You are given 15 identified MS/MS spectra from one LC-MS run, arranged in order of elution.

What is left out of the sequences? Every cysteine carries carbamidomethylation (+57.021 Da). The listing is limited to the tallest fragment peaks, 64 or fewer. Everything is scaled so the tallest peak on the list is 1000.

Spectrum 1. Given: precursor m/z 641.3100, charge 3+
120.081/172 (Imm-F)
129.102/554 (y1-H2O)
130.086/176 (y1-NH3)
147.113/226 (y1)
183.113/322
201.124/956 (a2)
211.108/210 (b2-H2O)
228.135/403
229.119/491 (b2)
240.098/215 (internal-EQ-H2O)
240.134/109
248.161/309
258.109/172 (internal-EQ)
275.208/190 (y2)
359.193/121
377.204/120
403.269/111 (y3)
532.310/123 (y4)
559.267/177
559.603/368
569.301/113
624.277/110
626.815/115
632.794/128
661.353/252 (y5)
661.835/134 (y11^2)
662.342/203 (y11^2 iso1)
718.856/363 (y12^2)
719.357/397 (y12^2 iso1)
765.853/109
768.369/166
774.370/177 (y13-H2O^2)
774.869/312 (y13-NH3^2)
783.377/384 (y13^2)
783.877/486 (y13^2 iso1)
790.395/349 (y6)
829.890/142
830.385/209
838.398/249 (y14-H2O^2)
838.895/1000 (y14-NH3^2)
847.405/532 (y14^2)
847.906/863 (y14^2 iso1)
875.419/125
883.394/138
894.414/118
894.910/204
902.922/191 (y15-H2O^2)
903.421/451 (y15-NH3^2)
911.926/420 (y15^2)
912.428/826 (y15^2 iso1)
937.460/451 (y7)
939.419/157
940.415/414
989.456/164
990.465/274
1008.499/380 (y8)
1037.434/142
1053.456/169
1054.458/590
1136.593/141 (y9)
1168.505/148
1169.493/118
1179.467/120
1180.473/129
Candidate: VEQENADKAFEEEQKK (0.99)
Mass error: +0.9 ppm
Organism: Pisum sativum

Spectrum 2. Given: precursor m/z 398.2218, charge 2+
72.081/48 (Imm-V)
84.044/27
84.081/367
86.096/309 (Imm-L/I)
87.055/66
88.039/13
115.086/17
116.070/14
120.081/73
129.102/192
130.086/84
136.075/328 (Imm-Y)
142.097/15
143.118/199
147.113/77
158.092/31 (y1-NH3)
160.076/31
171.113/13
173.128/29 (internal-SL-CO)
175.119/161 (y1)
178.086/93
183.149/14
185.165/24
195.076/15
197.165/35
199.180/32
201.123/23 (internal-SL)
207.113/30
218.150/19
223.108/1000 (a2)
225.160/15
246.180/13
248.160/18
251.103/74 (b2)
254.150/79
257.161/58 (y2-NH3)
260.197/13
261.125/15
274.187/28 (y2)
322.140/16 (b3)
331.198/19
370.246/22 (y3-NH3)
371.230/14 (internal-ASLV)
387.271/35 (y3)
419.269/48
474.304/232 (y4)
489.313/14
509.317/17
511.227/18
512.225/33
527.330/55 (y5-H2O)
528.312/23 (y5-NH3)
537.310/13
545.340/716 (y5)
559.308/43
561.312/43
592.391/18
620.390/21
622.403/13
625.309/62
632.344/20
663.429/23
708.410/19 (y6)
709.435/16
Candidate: SYASLVR (0.99)
Mass error: +0.5 ppm
Organism: Pisum sativum

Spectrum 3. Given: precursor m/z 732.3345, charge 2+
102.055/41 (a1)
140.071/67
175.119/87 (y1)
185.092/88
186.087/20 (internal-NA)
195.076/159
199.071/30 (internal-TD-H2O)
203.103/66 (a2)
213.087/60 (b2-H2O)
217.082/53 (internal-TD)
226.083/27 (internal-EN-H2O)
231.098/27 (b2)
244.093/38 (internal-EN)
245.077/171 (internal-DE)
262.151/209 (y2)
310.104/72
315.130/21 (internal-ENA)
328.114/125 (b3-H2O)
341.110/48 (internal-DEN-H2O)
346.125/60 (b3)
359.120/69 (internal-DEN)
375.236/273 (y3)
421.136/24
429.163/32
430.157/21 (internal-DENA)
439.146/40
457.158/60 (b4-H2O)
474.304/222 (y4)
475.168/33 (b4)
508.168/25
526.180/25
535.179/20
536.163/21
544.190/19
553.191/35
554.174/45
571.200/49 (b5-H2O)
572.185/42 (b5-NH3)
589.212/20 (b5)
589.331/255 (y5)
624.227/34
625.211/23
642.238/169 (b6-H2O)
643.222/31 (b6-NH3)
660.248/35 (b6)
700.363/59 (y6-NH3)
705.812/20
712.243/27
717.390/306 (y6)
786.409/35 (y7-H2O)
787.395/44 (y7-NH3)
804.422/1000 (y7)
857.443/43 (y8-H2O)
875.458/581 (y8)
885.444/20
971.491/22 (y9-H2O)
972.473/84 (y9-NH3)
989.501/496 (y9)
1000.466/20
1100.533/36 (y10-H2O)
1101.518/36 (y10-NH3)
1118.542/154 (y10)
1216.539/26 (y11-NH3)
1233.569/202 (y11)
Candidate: ETDENASQDVLSR (0.99)
Mass error: +0.6 ppm

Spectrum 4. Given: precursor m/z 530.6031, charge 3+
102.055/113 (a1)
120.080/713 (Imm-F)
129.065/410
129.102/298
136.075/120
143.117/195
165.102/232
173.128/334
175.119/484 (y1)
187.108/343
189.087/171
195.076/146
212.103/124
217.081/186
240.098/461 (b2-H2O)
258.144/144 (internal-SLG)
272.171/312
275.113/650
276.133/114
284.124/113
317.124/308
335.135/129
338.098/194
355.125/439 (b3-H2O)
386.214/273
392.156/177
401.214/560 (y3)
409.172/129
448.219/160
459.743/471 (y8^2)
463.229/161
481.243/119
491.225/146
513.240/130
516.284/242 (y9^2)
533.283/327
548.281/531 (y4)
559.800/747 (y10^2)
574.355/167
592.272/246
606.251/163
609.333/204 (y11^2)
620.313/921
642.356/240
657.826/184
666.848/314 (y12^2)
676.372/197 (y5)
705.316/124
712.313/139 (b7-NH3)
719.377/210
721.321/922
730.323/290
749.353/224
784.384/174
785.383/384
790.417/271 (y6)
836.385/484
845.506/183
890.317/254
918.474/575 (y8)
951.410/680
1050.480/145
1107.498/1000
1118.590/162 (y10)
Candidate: EQDVSLGANKFPER (0.99)
Mass error: +1.8 ppm

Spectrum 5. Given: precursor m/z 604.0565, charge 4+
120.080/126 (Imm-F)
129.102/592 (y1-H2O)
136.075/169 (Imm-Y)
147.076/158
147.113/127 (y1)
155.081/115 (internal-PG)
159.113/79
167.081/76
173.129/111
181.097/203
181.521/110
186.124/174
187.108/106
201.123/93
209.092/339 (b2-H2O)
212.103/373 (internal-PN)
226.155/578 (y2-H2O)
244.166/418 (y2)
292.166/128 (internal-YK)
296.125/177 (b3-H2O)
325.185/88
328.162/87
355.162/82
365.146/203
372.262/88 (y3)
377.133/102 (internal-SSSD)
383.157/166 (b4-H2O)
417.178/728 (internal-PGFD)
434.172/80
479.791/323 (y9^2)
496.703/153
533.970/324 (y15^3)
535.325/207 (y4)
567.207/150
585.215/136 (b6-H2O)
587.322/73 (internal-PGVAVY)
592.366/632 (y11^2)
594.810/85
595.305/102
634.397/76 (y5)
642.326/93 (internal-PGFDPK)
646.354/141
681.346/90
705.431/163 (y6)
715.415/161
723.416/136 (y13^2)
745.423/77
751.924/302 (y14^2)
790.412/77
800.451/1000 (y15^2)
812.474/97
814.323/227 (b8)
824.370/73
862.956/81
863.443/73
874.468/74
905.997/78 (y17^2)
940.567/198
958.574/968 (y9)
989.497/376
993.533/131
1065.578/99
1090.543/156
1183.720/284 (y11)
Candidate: EPSSSDPNPGFDPKPGVAVYKPK (0.99)
Mass error: +0.3 ppm
Organism: Pisum sativum

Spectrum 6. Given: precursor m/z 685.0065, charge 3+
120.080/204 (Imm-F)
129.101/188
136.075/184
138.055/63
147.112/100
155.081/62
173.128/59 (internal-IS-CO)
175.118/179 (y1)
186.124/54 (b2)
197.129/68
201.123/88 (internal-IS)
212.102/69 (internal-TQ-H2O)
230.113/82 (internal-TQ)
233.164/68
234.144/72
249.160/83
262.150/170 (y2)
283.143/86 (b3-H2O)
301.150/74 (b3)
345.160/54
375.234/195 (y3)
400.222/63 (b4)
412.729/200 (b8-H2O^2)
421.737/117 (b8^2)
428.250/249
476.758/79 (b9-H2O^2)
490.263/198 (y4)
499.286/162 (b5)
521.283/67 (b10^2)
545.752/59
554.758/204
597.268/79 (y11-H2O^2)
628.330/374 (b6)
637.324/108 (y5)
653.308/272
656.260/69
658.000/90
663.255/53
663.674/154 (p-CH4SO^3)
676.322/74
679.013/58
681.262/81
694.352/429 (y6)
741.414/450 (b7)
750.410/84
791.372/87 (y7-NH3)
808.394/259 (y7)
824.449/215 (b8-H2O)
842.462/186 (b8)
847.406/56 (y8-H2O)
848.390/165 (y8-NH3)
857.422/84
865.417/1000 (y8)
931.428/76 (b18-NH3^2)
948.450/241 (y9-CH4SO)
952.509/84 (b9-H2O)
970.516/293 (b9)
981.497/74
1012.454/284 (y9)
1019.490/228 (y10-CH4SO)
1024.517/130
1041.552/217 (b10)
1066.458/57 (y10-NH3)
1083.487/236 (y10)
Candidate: KGDVVEITQAM(+15.99)GNGFDISR (0.99)
Mass error: +1.5 ppm
Organism: Pisum sativum

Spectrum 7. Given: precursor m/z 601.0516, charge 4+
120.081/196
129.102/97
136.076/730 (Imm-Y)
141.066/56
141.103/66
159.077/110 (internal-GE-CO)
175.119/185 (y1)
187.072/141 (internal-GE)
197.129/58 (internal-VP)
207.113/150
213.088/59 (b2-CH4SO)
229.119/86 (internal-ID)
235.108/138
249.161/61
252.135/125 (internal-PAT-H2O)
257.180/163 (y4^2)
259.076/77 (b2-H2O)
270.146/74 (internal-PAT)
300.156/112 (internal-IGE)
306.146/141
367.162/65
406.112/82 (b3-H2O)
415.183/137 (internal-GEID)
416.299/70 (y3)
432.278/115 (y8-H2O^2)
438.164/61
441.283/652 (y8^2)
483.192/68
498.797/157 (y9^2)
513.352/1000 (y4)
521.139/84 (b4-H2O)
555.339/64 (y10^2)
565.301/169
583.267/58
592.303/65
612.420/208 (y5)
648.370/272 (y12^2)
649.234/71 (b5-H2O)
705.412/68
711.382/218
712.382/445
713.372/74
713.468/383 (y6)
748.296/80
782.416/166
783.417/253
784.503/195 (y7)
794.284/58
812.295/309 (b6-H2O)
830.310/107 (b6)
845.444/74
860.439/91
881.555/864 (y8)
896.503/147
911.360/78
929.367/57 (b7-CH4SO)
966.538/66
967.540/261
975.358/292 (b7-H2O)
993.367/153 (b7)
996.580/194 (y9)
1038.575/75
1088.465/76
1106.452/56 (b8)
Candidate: EM(+15.99)M(+15.99)DKYYIGEIDPATVPLKR (0.99)
Mass error: +2.8 ppm
Organism: Pisum sativum

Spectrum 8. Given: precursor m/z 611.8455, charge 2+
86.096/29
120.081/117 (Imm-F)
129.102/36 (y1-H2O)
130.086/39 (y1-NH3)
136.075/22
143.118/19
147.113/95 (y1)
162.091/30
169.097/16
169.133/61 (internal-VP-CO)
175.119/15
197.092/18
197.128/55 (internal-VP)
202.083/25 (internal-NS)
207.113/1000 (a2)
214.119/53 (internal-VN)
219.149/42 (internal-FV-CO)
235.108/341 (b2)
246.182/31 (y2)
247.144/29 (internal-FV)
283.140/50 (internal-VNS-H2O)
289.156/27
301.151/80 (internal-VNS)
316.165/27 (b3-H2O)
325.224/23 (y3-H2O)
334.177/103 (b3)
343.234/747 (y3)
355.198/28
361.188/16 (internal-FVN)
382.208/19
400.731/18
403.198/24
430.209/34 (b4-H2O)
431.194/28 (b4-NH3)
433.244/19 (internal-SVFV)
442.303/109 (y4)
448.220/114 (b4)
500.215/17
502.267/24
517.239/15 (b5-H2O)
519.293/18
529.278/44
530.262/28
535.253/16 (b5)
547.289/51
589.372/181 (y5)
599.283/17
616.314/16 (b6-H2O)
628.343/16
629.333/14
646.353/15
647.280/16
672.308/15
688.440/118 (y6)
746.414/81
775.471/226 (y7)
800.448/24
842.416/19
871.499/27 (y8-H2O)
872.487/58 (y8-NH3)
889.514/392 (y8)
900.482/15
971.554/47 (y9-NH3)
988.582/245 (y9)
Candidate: SFVNSVFVPVK (0.99)
Mass error: +0.6 ppm
Organism: Pisum sativum

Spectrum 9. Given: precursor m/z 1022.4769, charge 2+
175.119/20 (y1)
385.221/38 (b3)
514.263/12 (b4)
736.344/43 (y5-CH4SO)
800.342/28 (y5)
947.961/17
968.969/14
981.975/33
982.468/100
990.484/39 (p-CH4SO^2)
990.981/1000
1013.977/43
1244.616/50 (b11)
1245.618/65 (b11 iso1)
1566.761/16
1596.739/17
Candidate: RLDETISSINDWYM(+15.99)ER (0.90)
Mass error: +1.2 ppm
Organism: Pisum sativum

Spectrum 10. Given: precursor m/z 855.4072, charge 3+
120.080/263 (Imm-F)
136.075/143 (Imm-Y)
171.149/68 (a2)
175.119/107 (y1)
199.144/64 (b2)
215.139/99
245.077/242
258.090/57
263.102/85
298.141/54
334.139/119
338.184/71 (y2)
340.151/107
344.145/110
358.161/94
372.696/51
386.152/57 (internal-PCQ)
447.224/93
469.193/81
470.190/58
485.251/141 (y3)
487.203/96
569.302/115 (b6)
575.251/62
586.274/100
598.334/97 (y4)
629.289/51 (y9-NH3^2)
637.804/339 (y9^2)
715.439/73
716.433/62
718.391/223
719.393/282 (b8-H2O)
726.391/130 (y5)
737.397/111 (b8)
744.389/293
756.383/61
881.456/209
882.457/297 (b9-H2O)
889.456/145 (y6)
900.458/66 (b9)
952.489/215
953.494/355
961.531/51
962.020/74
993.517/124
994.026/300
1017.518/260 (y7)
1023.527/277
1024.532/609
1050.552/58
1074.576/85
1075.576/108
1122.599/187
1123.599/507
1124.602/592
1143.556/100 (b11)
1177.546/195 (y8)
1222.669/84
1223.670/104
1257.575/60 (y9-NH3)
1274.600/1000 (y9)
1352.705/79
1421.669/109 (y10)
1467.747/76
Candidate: VVAGQNPAYDQFPCQYQLFYR (0.99)
Mass error: +1.7 ppm
Organism: Pisum sativum

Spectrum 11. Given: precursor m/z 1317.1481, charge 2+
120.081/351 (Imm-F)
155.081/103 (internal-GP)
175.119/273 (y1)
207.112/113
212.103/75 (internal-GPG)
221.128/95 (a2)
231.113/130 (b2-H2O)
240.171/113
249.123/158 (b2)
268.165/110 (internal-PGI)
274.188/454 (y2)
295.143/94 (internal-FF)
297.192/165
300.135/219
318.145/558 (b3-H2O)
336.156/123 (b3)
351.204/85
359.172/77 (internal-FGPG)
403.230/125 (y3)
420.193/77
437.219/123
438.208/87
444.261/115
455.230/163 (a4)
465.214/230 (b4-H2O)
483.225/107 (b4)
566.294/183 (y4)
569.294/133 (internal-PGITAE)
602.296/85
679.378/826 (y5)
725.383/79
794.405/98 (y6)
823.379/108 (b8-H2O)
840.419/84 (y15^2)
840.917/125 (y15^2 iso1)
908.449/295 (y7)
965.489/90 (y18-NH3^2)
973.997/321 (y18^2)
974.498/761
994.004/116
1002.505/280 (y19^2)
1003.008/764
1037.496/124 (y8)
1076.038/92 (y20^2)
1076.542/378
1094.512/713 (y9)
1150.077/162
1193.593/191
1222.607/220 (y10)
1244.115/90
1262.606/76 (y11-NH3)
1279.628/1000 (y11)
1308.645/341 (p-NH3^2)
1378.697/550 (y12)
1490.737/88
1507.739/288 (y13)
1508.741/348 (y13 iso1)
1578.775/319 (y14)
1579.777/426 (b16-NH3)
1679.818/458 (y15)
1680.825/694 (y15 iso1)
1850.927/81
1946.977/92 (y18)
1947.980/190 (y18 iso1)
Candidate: FTSFFGPGITAEVGKGENDLYEVR (0.99)
Mass error: +0.3 ppm
Organism: Pisum sativum

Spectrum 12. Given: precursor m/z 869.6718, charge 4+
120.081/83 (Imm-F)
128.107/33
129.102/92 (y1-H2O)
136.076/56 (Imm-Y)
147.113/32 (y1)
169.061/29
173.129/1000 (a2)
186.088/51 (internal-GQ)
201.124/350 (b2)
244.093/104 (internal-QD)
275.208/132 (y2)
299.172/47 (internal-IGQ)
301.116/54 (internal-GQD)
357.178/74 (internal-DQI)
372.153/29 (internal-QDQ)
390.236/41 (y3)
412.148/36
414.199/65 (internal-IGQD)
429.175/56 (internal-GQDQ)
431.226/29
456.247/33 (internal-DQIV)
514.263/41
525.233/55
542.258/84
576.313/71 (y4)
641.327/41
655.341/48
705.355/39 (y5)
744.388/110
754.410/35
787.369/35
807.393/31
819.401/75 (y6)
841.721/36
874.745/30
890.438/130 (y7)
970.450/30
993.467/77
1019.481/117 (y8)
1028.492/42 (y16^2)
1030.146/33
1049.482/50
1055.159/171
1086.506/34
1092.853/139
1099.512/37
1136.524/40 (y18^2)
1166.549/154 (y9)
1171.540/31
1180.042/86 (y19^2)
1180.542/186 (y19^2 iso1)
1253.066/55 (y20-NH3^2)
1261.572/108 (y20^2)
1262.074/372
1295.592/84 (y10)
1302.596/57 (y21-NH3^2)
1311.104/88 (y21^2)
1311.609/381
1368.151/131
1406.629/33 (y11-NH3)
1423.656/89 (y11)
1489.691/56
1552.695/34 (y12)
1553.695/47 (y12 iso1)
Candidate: TVIGQDQIVYSTDKDFLEQEFEANEWDKK (0.99)
Mass error: +3.3 ppm
Organism: Pisum sativum

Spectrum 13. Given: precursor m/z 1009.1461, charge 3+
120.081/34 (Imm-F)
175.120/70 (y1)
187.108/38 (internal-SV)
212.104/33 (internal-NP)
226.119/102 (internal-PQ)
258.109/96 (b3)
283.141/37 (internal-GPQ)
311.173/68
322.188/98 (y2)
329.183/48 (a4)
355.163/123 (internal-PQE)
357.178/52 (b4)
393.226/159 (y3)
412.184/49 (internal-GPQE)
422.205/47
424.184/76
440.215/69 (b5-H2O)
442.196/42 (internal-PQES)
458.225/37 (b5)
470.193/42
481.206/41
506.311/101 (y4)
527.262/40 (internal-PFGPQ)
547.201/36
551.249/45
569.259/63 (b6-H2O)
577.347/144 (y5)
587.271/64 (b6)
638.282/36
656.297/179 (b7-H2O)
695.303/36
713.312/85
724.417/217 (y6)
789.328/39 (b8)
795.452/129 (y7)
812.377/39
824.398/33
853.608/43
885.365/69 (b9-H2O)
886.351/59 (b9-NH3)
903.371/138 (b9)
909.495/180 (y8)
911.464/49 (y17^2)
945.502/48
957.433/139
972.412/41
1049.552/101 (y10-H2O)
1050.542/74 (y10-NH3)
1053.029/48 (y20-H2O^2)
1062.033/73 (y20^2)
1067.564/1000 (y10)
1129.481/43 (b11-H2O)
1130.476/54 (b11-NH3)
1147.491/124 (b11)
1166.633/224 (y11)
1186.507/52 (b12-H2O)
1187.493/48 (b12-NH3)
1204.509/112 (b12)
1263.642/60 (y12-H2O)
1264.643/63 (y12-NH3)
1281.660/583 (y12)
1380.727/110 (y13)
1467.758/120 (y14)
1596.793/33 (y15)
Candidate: EGAVTESDNPFGPQESVDVGTNAFALAFR (0.99)
Mass error: +2.1 ppm
Organism: Pisum sativum

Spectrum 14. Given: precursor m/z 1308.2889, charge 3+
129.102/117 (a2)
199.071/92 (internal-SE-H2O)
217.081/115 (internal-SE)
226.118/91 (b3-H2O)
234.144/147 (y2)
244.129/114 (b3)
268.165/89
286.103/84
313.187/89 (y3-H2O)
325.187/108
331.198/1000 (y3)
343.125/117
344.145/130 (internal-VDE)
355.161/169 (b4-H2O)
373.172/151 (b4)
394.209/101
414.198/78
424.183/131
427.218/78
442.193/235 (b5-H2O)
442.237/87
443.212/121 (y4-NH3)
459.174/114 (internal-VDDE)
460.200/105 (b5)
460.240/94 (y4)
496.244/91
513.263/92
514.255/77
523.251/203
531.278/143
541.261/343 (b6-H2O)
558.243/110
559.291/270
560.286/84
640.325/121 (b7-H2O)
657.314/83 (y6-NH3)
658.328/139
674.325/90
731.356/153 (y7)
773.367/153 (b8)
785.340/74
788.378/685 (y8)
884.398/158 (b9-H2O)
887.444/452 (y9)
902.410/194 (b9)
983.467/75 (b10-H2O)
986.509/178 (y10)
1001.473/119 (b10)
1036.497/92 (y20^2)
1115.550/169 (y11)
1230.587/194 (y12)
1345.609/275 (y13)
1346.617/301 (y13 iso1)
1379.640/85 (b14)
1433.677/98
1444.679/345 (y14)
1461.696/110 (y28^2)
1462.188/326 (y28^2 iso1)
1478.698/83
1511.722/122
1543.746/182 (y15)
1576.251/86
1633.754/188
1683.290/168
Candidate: VGSESVVDEVGSSFETIEKGDEVVVDDEVVGGDVEPSK (0.99)
Mass error: +1.8 ppm
Organism: Pisum sativum

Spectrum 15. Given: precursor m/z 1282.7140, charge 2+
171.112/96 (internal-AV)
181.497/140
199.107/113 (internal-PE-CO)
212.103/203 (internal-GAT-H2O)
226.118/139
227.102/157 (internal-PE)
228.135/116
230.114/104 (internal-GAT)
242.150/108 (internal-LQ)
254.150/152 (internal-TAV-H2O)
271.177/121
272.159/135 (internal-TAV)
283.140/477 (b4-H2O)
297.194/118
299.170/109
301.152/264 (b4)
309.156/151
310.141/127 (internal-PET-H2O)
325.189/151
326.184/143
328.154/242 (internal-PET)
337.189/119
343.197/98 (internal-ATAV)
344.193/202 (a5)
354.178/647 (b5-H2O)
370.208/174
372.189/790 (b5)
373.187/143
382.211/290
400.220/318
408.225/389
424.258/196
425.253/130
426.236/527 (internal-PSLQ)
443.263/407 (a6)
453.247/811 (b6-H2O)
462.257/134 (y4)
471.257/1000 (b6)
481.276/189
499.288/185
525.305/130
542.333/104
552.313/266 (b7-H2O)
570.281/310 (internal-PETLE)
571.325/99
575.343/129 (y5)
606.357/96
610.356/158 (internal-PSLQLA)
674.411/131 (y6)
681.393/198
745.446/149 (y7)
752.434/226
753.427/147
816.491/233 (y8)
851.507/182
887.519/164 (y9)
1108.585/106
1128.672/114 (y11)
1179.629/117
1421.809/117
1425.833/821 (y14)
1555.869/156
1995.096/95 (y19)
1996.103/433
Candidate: AGATAVVPETLEPSLQLAAAVLSEVK (0.90)
Mass error: +1.0 ppm
Organism: Pisum sativum

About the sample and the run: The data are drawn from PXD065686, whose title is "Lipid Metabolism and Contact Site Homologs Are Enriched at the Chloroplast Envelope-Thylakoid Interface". The sample was prepared from Lathyrus oleraceus. Sample details: material: chloroplast membrane fraction; extract: sucrose gradient membrane fraction, in-gel tryptic digest. The proteins underwent trypsin digestion. MS used: Orbitrap Eclipse.